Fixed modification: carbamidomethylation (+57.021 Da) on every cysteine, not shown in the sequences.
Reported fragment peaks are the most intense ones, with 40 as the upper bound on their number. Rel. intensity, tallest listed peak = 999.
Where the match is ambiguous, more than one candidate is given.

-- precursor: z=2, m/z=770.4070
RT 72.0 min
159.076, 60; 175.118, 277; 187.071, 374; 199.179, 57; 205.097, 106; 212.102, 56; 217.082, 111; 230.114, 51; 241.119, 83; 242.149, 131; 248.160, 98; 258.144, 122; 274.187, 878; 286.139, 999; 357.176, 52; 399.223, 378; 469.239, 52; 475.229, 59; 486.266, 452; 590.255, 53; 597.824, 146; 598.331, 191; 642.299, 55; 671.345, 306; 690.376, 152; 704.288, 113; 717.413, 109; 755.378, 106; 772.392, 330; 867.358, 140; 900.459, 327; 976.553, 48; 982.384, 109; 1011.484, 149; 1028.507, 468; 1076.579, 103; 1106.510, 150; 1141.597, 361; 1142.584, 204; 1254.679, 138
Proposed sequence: DAVLLQQTGQPDVR - 99%
Formula: C65H110N20O23 | Error: -3.8 ppm | Backbone bonds with an ion: 10 of 13 | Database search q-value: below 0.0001 | Protein match: histidine kinase (ntrY, Q5LRN9) | Position in protein: 592-605 | Observed mass: 1538.799 Da | Order not fixed by the main ion series: D1-A2, G9-Q10, P11-D12
Fragment matches: y1 at 175.118, y2 at 274.187, y4 at 486.266, y6 at 671.345, y7 at 772.392, y8 at 900.459, y9 at 1028.507, y10 at 1141.597, y11 at 1254.679, b2 at 187.071, b3 at 286.139, b4 at 399.223, y4-NH3 at 469.239, y9-NH3 at 1011.484, a2 at 159.076, a3 at 258.144, int(QT-H2O) at 212.102, int(QT) at 230.114, int(LQ) at 242.149

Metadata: Species in the dataset: Alteromonas macleodii and Ruegeria pomeroyi DSS-3. Enzyme: trypsin. Measured on Orbitrap Fusion.